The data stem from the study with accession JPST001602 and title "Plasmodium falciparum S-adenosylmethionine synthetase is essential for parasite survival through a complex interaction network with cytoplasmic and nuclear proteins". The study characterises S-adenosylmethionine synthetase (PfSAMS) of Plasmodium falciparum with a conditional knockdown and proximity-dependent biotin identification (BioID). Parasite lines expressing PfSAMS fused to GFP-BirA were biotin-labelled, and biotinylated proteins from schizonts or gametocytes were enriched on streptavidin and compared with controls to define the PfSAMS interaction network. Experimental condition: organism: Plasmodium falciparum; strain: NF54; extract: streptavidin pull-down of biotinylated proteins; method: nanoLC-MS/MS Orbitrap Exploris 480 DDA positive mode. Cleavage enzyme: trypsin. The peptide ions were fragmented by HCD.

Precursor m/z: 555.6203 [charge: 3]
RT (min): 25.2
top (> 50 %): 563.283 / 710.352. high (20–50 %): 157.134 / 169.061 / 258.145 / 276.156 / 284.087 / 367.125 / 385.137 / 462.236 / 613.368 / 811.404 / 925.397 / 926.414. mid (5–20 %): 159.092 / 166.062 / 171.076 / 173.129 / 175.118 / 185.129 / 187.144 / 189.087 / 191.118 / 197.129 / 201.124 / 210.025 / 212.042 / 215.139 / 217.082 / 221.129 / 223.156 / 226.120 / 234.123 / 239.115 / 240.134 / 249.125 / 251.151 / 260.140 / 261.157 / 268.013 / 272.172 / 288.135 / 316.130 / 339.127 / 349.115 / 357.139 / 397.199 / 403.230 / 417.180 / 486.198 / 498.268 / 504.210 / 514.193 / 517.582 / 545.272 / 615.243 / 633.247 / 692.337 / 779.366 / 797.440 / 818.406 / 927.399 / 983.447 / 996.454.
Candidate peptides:
* ELNC(+57.02)TIHTVVPEPR - good, 90%
Monoisotopic mass: 1663.8352 Da
Precursor error: +2.3 ppm
Share of listed intensity explained: 5%
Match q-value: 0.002
Residues whose order the peaks leave open: E1-H7, T8-V10, P11-E12
Ions assigned: {"y1": 175.118, "a2": 215.139, "y2": 272.172, "y4": 498.268, "y7": 797.440}